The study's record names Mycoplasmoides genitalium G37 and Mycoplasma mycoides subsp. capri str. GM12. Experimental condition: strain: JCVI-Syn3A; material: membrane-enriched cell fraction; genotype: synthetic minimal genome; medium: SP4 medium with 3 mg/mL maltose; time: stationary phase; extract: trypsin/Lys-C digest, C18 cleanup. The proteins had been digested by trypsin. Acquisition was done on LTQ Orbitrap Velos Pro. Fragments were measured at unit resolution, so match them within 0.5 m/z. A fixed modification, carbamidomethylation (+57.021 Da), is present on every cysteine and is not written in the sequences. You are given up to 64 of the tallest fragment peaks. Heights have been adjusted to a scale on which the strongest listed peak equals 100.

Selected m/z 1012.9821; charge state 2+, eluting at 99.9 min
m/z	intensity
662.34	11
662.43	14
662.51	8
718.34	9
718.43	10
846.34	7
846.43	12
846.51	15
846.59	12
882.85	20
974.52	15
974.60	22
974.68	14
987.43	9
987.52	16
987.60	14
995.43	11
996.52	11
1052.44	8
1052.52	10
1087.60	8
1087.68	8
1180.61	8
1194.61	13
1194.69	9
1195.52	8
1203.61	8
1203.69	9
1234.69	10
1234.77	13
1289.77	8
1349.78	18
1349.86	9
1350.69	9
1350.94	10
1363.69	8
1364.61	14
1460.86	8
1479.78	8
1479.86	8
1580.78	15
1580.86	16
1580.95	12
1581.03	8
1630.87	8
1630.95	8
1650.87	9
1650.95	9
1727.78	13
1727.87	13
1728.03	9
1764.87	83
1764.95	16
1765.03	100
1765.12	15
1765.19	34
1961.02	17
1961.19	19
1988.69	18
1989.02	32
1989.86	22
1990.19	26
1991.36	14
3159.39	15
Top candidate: M(ox)NPSTEDFLQAIETVDAK
Match confidence: 0.90
Mods: oxidation on M1
Chemical formula: C86H137N21O33S
Calculated mass: 2023.9408 Da
Mass error: +4.3 ppm
Protein match: DAK2 domain fusion YloV family protein (TS59_0528, A0AAE2JSV3)
Observed mass: 2023.950 Da
Residues whose order the peaks leave open: M1-N2, P3-E6, A11-I12, E13-K18
Peak assignments: 662.43 y6 | 846.51 y8 | 882.85 y16(2+) | 974.60 y9 | 1087.60 y10 | 1234.77 y11 | 1349.78 y12 | 1363.69 b12 | 1460.86 y13-H2O